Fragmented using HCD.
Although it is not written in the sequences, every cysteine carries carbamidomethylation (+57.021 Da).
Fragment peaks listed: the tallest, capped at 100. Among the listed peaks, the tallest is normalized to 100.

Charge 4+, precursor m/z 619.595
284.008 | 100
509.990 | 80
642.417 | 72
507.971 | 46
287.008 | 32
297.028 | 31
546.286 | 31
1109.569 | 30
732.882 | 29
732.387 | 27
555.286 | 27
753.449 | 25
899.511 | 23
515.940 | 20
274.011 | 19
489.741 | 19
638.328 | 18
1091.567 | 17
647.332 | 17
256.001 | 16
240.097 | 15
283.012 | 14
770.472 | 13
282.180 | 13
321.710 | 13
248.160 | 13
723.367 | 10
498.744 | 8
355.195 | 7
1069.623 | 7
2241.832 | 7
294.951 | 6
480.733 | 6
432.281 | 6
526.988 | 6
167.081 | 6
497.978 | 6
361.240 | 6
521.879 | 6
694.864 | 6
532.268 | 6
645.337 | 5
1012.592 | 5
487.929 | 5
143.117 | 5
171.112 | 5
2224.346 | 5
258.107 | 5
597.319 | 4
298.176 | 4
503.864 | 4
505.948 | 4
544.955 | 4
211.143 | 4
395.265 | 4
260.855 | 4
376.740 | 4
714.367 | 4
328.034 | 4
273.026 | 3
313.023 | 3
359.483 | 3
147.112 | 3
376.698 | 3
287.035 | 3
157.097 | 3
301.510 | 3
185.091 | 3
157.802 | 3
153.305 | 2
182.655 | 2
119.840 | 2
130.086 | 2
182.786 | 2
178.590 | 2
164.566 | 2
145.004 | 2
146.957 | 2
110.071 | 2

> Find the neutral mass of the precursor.
Applying (m/z − 1.00728) × 4 yields 2474.351 Da.

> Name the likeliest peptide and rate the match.
LHGSHLYTSLPSLGLEQPLALTK (near certain, 98%)

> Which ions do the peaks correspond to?
mz,ion
110.071,immonium H
130.086,y1-NH3
143.117,int(LG-CO)
147.112,y1
157.097,int(PS-CO)
167.081,int(PS-H2O)
171.112,int(LG)
185.091,int(PS)
211.143,int(LP)
240.097,int(EQ-H2O)
248.160,y2
258.107,int(EQ)
282.180,int(PLA)
298.176,int(SLP)
321.710,y6 2+
355.195,int(PSLG)
361.240,y3
376.740,y7-H2O 2+
395.265,int(PLAL)
432.281,y4
489.741,b9-H2O 2+
498.744,b9 2+
532.268,b5
546.286,b10-H2O 2+
555.286,b10 2+
597.319,int(PSLGLE)
638.328,b12-H2O 2+
642.417,y6
645.337,b6
647.332,b12 2+
694.864,b13-H2O 2+
723.367,b14-H2O 2+
732.387,b14 2+
732.882,b14 2+ 13C
753.449,y7-NH3
770.472,y7
899.511,y8
1012.592,y9
1069.623,y10
1091.567,b10-H2O
1109.569,b10